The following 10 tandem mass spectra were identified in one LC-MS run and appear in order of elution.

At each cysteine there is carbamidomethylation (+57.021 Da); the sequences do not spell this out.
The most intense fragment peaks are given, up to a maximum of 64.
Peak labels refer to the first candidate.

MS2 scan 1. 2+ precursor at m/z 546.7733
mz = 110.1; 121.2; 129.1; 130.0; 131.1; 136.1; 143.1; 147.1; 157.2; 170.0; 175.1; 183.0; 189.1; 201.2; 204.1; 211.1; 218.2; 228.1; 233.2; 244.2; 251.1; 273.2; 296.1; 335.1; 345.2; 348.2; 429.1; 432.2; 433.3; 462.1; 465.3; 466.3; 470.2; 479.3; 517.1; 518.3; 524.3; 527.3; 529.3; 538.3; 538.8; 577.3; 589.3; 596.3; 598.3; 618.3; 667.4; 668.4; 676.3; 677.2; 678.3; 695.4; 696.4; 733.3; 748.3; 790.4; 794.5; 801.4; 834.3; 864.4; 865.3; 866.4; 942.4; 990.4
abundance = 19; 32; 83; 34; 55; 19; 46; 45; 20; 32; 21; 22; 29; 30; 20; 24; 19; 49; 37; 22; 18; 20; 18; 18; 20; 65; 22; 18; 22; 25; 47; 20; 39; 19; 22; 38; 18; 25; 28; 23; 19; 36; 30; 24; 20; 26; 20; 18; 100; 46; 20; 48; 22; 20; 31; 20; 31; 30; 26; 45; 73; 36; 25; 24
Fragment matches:
* 147.1 = y1 +K
* 218.2 = y2 +A
* 432.2 = y4 +DV
* 794.5 = y7 +M(ox)NT
* 865.3 = y8 +A
* 433.3 = y8^2
* 228.1 = b2 +LN
* 129.1 = y1-H2O
* 201.2 = y2-NH3
* 211.1 = b2-NH3
* 429.1 = b4-NH3
* 866.4 = y8 iso1
Best candidate: LNAM(ox)NTDVAK (prob. 90%)
Chemical formula: C44H77N13O17S; Theoretical neutral mass: 1091.5281 Da; Share of listed intensity explained: 23%; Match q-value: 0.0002; Precursor neutral mass: 1091.532 Da

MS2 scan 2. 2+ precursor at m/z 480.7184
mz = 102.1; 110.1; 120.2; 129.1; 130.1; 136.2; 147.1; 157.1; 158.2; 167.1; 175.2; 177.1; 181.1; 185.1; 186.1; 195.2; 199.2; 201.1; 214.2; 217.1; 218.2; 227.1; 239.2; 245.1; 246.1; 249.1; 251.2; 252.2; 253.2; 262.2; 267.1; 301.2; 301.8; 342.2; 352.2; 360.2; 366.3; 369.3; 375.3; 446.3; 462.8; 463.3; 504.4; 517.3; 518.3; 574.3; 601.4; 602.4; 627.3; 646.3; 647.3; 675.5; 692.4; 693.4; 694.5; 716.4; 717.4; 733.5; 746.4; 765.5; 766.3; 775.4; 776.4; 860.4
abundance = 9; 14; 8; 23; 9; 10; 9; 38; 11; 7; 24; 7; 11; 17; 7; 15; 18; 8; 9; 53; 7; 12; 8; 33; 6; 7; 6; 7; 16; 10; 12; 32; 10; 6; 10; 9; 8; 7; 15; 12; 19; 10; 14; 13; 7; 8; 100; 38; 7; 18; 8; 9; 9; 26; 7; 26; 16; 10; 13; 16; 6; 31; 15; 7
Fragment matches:
* 175.2 = y1 +R
* 262.2 = y2 +S
* 375.3 = y3 +L
* 504.4 = y4 +E
* 601.4 = y5 +P
* 301.2 = y5^2
* 716.4 = y6 +D
* 245.1 = b2 +DE
* 360.2 = b3 +D
* 157.1 = y1-H2O
* 227.1 = b2-H2O
* 342.2 = b3-H2O
* 217.1 = a2
* 602.4 = y5 iso1
* 717.4 = y6 iso1
Best candidate: DEDPELSR (prob. 99%)
Chemical formula: C38H61N11O18; Theoretical neutral mass: 959.4196 Da; Share of listed intensity explained: 44%; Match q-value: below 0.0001; Precursor neutral mass: 959.422 Da

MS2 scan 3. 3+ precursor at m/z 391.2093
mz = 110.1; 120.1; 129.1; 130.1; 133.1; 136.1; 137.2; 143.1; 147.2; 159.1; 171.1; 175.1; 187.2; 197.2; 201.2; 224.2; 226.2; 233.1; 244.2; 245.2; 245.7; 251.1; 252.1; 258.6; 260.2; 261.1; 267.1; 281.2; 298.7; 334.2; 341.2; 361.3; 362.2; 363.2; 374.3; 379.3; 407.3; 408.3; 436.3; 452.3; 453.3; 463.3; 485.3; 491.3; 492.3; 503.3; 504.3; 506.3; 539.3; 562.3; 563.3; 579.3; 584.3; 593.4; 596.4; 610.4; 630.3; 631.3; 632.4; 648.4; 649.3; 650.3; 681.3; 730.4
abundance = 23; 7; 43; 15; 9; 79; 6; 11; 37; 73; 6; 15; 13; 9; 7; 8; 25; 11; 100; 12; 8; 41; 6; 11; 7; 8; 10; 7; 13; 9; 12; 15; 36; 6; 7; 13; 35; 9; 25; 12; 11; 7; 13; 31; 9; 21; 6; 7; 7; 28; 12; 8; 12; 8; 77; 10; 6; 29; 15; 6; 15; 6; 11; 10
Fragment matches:
* 147.2 = y1 +K
* 244.2 = y2 +P
* 407.3 = y3 +Y
* 506.3 = y4 +V
* 593.4 = y5 +S
* 379.3 = b3 +QIH
* 579.3 = b5 +EA
* 129.1 = y1-H2O
* 226.2 = y2-H2O
* 224.2 = b2-H2O
* 361.3 = b3-H2O
* 362.2 = b3-NH3
* 491.3 = b4-NH3
* 281.2 = b5-H2O^2
* 648.4 = b6-H2O
* 374.3 = b7-H2O^2
* 110.1 = immonium H
* 136.1 = immonium Y
* 363.2 = b3-NH3 iso1
* 408.3 = y3 iso1
* 492.3 = b4-NH3 iso1
Best candidate: QIHEASVYPK (prob. 99%)
Chemical formula: C53H82N14O16; Theoretical neutral mass: 1170.6033 Da; Share of listed intensity explained: 44%; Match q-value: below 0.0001; Precursor neutral mass: 1170.606 Da

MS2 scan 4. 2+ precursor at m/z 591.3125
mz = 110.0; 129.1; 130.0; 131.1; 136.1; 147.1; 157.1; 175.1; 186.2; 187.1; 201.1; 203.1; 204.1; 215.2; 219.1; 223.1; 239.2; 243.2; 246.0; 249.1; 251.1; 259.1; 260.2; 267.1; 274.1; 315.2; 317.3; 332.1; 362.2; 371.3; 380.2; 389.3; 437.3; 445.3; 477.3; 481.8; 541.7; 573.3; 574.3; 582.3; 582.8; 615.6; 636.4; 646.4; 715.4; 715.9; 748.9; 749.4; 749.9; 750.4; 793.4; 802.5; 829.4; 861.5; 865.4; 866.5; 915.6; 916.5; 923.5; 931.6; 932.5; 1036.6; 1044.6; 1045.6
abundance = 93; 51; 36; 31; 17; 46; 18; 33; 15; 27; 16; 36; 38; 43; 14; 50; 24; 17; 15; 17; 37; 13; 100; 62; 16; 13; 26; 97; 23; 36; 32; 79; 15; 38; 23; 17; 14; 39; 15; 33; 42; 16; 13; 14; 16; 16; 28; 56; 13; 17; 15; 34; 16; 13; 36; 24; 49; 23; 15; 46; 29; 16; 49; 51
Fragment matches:
* 147.1 = y1 +K
* 204.1 = y2 +G
* 317.3 = y3 +L
* 445.3 = y5 +GA
* 223.1 = y5^2
* 802.5 = y8 +IED
* 915.6 = y9 +I
* 1044.6 = y10 +E
* 267.1 = b2 +HE
* 380.2 = b3 +I
* 865.4 = b8
* 129.1 = y1-H2O
* 186.2 = y2-H2O
* 187.1 = y2-NH3
* 249.1 = b2-H2O
* 362.2 = b3-H2O
* 239.2 = a2
* 582.3 = parent-H2O^2
* 866.5 = b8 iso1
* 916.5 = y9 iso1
Best candidate: HEIIEDGALGK (prob. 99%)
Chemical formula: C51H84N14O18; Theoretical neutral mass: 1180.6088 Da; Share of listed intensity explained: 35%; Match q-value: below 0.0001; Precursor neutral mass: 1180.610 Da

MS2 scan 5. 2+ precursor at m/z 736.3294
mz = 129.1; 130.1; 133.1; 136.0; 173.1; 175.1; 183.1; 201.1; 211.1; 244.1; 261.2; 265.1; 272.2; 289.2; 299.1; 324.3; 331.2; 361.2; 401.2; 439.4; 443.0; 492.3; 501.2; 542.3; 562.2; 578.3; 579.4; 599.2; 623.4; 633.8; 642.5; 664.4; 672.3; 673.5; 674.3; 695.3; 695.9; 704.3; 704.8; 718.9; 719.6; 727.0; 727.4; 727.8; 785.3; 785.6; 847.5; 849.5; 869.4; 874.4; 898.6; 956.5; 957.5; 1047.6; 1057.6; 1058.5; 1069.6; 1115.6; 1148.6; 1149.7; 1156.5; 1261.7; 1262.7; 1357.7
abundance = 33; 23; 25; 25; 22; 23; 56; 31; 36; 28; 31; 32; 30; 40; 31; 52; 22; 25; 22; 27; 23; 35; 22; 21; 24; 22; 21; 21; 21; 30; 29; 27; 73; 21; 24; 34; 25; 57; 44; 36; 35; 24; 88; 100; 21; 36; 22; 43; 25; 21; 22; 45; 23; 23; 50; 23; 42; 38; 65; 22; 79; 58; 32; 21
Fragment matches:
* 175.1 = y1 +R
* 599.2 = y4 +YNM(ox)
* 849.5 = y6 +IH
* 623.4 = b5
* 492.3 = b4-H2O
* 265.1 = a2
* 727.4 = parent-H2O^2
* 136.0 = immonium Y
Best candidate: EYCGLIHYNM(ox)R (prob. 90%)
Chemical formula: C63H94N18O19S2; Theoretical neutral mass: 1470.6384 Da; Share of listed intensity explained: 13%; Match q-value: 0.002; Precursor neutral mass: 1470.644 Da

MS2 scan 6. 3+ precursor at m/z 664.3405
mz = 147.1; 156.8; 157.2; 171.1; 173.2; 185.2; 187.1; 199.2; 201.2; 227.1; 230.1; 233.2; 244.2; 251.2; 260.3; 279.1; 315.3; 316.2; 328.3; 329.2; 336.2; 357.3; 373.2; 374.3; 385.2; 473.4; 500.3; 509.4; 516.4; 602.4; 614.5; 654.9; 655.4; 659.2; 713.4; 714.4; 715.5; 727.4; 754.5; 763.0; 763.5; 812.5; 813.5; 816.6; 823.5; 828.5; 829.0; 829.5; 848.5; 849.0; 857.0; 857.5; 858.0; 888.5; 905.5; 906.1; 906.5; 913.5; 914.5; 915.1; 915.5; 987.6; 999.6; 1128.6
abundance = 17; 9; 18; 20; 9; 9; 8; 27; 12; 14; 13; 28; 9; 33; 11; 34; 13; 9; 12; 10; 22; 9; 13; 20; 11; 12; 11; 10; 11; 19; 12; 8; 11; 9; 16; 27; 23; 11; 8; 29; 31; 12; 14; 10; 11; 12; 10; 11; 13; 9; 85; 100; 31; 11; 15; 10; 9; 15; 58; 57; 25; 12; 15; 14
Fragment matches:
* 147.1 = y1 +K
* 260.3 = y2 +L
* 374.3 = y3 +N
* 473.4 = y4 +V
* 602.4 = y5 +E
* 715.5 = y6 +I
* 816.6 = y7 +T
* 987.6 = y9 +GN
* 763.0 = y14^2
* 509.4 = y14^3
* 828.5 = y15^2 +M
* 857.0 = y16^2 +G
* 914.5 = y17^2 +D
* 279.1 = b2 +YD
* 336.2 = b3 +G
* 357.3 = y3-NH3
* 913.5 = y8-NH3
* 251.2 = a2
* 905.5 = b8 or y17-H2O^2
Best candidate: YDGMGRPQVGNTIEVNLK (prob. 99%)
Chemical formula: C85H139N25O28S; Theoretical neutral mass: 1989.9942 Da; Share of listed intensity explained: 37%; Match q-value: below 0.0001; Precursor neutral mass: 1990.000 Da

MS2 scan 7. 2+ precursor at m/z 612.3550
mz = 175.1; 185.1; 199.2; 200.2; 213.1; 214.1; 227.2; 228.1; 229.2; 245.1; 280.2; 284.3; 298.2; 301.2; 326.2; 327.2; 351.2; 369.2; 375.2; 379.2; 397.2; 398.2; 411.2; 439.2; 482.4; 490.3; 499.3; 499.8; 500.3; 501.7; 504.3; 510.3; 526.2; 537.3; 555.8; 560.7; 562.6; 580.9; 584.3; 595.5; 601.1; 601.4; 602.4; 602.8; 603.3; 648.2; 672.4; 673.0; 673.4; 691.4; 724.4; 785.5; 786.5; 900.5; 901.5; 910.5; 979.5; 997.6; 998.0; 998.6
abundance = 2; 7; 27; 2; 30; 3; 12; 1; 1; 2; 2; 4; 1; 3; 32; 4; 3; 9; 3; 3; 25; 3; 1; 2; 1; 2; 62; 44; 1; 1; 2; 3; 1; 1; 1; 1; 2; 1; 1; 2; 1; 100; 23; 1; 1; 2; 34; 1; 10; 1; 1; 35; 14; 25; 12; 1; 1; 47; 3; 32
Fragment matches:
* 375.2 = y3 +TVR
* 601.4 = y5 +PE
* 301.2 = y5^2
* 672.4 = y6 +A
* 785.5 = y7 +L
* 900.5 = y8 +D
* 997.6 = y9 +P
* 499.3 = y9^2
* 227.2 = b2 +LL
* 199.2 = a2
* 602.4 = y5 iso1
* 786.5 = y7 iso1
* 901.5 = y8 iso1
Best candidate: LLPDLAPETVR (prob. 99%)
Chemical formula: C55H94N14O17; Theoretical neutral mass: 1222.6921 Da; Share of listed intensity explained: 60%; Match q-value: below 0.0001; Precursor neutral mass: 1222.695 Da

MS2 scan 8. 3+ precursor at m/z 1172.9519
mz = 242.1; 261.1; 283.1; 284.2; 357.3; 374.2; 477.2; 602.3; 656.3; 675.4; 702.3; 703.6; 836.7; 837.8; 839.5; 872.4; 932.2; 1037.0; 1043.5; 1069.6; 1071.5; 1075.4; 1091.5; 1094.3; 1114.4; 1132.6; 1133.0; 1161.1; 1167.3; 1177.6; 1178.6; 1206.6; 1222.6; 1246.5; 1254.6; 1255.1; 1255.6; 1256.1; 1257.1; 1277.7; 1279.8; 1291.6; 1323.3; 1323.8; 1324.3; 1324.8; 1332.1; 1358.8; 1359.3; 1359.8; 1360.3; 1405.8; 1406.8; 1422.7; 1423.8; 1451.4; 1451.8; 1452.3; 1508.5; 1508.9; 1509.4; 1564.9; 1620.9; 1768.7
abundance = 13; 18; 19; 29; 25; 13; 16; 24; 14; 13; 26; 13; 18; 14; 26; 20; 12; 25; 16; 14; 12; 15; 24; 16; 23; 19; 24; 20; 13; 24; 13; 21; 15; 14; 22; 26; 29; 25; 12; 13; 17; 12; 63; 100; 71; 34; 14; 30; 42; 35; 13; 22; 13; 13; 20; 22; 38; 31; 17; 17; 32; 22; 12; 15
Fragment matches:
* 477.2 = y4
* 702.3 = y6 +PK
* 839.5 = y7 +H
* 1279.8 = y11
* 602.3 = y16^3
* 1037.0 = y18^2 +LR
* 1323.3 = y23^2
* 1358.8 = y24^2 +A
* 1422.7 = y25^2 +Q
* 1451.4 = y26^2 +G
* 1508.5 = y27^2 +N
* 261.1 = b2 +EM
* 374.2 = b3 +I
* 872.4 = b8
* 656.3 = b6-NH3
Best candidate: EMIQNGQAPSQFILRPEVAQVILDHPKPFVD (prob. 90%)
Chemical formula: C159H250N42O46S; Theoretical neutral mass: 3515.8235 Da; Share of listed intensity explained: 24%; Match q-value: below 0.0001; Precursor neutral mass: 3515.834 Da

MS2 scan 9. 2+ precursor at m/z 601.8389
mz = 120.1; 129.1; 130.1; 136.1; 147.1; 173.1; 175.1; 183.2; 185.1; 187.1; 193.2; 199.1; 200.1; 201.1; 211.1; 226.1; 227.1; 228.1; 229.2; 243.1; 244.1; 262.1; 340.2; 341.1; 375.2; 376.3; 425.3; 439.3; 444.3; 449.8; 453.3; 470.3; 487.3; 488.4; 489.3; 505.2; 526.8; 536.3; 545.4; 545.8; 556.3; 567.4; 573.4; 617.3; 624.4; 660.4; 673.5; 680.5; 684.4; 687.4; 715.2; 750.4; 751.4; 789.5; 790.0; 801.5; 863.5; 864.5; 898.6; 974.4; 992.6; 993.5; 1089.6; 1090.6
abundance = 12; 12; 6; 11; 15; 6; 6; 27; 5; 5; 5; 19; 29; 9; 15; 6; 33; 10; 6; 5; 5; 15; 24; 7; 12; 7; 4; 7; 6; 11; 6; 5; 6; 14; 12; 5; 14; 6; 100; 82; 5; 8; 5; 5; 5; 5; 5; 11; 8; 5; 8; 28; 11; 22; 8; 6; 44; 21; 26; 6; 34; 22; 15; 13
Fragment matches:
* 147.1 = y1 +K
* 262.1 = y2 +D
* 375.2 = y3 +L
* 488.4 = y4 +I
* 750.4 = y6 +FD
* 863.5 = y7 +L
* 992.6 = y8 +E
* 1089.6 = y9 +P
* 545.4 = y9^2
* 211.1 = b2 +LP
* 340.2 = b3 +E
* 453.3 = b4 +L
* 129.1 = y1-H2O
* 244.1 = y2-H2O
* 470.3 = y4-H2O
* 193.2 = b2-H2O
* 183.2 = a2
* 425.3 = a4
* 687.4 = a6
* 120.1 = immonium F
* 751.4 = y6 iso1
* 864.5 = y7 iso1
* 993.5 = y8 iso1
Best candidate: LPELFDILDK (prob. 99%)
Chemical formula: C57H91N11O17; Theoretical neutral mass: 1201.6594 Da; Share of listed intensity explained: 49%; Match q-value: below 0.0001; Precursor neutral mass: 1201.663 Da

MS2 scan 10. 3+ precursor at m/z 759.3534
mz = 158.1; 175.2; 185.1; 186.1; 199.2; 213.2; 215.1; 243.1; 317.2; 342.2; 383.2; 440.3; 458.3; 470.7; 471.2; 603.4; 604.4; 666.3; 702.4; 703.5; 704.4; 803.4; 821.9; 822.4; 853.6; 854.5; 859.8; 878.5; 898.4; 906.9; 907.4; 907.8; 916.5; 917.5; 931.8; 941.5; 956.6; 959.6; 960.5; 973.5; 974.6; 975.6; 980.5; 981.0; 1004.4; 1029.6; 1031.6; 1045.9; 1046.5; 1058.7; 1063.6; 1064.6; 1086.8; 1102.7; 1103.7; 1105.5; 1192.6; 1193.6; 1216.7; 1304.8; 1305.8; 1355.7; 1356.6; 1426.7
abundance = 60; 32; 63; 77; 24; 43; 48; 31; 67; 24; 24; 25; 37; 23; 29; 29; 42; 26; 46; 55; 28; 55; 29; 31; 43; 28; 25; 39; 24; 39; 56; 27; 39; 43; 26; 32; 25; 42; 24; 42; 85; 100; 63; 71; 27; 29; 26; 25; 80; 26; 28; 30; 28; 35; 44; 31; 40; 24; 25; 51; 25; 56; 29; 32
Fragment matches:
* 666.3 = y6
* 803.4 = y7 +H
* 916.5 = y8 +L
* 1029.6 = y9 +L
* 1192.6 = y10 +Y
* 1355.7 = y11 +Y
* 1426.7 = y12 +A
* 821.9 = y14^2 +DT
* 878.5 = y15^2 +I
* 907.4 = y16^2 +G
* 980.5 = y17^2 +F
* 1045.9 = y18^2 +M
* 186.1 = b2 +NA
* 317.2 = b3 +M
* 158.1 = a2
* 1193.6 = y10 iso1
* 1356.6 = y11 iso1
Best candidate: NAMFGIDTAYYLLHSMEGDK (prob. 99%)
Chemical formula: C101H150N24O32S2; Theoretical neutral mass: 2275.0289 Da; Share of listed intensity explained: 30%; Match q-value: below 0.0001; Precursor neutral mass: 2275.038 Da

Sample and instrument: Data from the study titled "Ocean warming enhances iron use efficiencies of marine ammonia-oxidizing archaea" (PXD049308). The sample comes from Nitrosopumilus maritimus SCM1. Sample conditions: strain: SCM1; material: whole cells; medium: trace metal clean medium with 1 mM ammonia. Proteins were digested with trypsin. Spectra were acquired on Orbitrap Fusion. Low-resolution MS/MS; allow 0.5 m/z on fragment masses.